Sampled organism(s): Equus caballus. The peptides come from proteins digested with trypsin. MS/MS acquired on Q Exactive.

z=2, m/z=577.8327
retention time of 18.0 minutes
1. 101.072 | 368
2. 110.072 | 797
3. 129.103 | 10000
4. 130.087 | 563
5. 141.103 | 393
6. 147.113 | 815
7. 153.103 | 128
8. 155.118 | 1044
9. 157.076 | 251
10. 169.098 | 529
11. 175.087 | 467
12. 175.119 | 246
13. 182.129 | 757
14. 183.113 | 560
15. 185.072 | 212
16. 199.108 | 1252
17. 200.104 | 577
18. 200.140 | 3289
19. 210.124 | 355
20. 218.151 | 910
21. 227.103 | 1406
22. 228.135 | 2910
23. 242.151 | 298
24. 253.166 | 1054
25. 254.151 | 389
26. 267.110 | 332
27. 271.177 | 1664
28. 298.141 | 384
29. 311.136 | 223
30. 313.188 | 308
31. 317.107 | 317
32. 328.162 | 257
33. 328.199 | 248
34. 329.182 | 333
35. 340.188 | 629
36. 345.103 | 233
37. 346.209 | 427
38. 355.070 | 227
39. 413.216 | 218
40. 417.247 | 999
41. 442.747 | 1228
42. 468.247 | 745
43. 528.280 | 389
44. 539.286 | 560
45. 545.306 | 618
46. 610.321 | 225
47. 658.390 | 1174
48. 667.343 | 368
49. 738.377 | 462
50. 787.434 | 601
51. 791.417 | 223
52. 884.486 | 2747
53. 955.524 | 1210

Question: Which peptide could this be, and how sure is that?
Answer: AKAPELQAQAK (high)

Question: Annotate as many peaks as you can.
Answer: 147.113: y1, 218.151: y2, 346.209: y3, 417.247: y4, 545.306: y5, 658.390: y6, 787.434: y7, 884.486: y8, 442.747: y8^2, 955.524: y9, 200.140: b2, 271.177: b3, 129.103: y1-18, 130.087: y1-17, 328.199: y3-18, 329.182: y3-17, 528.280: y5-17, 182.129: b2-18, 183.113: b2-17, 253.166: b3-18, 254.151: b3-17, 141.103: int AP-28, 169.098: int AP, 199.108: int PE-28, 200.104: int QA, 227.103: int PE, 242.151: int LQ, 298.141: int APE, 313.188: int LQA, 328.162: int QAQ, 340.188: int PEL, 468.247: int PELQ, 539.286: int PELQA, 667.343: int PELQAQ, 101.072: imm(Q)

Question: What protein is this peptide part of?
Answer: Apolipoprotein A-II (APOA2, A0A9L0R4P3), residues 36 to 46.

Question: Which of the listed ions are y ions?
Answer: y1, y2, y3, y4, y5, y6, y7, y8 and y9.

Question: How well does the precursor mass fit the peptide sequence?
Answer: Calc. m/z 577.8300, error +4.6 ppm.

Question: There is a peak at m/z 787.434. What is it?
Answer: The identity of the m/z 787.434 peak is y7: the last 7 residues (ELQAQAK), charge 1+.